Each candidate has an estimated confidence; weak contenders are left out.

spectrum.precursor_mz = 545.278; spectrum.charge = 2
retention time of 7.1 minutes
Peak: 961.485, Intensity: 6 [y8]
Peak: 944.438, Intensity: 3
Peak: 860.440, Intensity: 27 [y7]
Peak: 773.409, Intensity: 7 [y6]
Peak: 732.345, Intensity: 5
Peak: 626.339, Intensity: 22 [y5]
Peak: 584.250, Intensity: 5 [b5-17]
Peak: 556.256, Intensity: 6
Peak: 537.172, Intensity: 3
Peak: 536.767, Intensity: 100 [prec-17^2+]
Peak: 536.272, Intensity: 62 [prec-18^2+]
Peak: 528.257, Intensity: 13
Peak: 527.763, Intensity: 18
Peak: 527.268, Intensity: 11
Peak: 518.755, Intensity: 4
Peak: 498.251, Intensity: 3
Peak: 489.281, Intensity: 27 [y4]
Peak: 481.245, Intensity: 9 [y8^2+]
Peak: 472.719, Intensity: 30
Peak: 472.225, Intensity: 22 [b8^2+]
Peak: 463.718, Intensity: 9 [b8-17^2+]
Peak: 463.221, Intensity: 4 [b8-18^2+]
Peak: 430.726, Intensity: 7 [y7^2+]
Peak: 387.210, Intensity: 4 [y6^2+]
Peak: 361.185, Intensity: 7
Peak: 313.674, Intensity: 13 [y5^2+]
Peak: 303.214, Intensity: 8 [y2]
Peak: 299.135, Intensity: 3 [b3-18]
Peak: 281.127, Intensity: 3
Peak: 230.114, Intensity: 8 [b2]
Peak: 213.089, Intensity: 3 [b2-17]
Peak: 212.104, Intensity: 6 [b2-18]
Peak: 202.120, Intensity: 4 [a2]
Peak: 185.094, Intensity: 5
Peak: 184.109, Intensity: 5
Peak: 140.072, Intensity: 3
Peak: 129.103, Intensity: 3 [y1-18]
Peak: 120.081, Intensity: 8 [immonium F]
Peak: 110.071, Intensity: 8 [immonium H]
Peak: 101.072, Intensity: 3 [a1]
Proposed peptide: QTSFHGERK
Match confidence: 0.99
Chemical formula: C46H72N16O15
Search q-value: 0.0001
From protein: Molybdopterin oxidoreductase Fe4S4 domain-containing protein (SAMN02745219_03253, A0A1M6LVR9)
Observed mass: 1088.541 Da
Residues whose order the peaks leave open: G6-E7

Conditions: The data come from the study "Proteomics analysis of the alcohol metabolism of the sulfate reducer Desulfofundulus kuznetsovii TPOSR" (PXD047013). The sample analysed here came from Desulfofundulus sp. TPOSR. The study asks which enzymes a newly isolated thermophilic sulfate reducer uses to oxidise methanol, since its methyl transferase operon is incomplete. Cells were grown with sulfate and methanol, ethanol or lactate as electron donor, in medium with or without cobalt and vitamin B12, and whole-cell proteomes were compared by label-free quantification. Conditions of this sample: strain: TPOSR (DSM 110707); genome: GCF_011393055.1; material: cells; treatment: lactate (20 mM) as electron donor; time: mid-exponential phase. Digestion of the proteins employed trypsin. Recorded with HCD fragmentation (instrument: Orbitrap Exploris 480).